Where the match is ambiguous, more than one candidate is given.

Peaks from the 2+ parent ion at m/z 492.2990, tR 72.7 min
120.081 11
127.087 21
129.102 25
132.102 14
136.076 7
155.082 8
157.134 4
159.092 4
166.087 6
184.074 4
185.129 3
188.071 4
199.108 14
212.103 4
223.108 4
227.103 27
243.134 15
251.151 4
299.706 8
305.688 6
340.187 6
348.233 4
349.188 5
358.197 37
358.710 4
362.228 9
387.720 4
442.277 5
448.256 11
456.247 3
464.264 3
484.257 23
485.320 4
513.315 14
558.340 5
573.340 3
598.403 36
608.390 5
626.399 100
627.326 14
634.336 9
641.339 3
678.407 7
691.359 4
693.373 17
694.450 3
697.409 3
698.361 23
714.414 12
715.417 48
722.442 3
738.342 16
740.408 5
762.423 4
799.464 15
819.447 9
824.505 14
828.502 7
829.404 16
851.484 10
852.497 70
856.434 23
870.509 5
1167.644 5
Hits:
* LATRAIPEL: possible, 60%
* LATRALPEL: unlikely, 35%
Interpreted peaks (best match): [(132.102, "y1"), (157.134, "a2"), (185.129, "b2"), (243.134, "y2-H2O"), (340.187, "y3-H2O"), (358.197, "y3"), (362.228, "b7(2+)"), (442.277, "b4"), (485.320, "a5"), (513.315, "b5"), (598.403, "a6"), (608.390, "b6-H2O"), (626.399, "b6"), (799.464, "y7"), (824.505, "a8"), (852.497, "b8"), (870.509, "y8")]
Probable second peptide in the scan: KYGKVWGF, charge 2, m/z 492.77; its peaks: y1 166.087, y2 223.108, b3 349.188, y6 693.373, b7 819.447, y7 856.434

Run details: Sample organism: Homo sapiens. Enzyme field: none; sample not digested. The experiment used Orbitrap Ascend as its mass spectrometer.